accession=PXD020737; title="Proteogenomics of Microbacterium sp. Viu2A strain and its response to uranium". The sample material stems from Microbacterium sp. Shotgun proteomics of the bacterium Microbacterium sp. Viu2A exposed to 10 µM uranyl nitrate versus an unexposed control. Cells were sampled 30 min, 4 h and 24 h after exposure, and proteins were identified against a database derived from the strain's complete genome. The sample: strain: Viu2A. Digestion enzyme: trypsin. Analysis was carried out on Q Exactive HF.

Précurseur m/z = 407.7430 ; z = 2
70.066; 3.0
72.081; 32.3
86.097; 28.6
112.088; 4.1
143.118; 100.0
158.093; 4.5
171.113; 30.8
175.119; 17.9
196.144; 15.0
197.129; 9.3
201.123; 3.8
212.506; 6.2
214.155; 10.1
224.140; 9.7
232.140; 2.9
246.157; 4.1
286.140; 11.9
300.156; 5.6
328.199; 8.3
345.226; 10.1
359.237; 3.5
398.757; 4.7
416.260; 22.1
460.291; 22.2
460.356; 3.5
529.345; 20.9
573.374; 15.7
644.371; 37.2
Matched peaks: a2 at 143.12, y6 at 644.37, imm. V at 72.08, b2 at 171.11, imm. L/I at 86.10, y4 at 416.26, y5 at 529.35, y1 at 175.12, b3 at 286.14, y3 at 345.23, y3-NH3 at 328.20, int(DLA) at 300.16, y1-NH3 at 158.09, imm. R-NH3 at 112.09, y2 at 232.14
Match: AVDLALGR - 99%
Mods: none; Theoretical neutral mass: 813.4709 Da; Precursor mass error: +0.7 ppm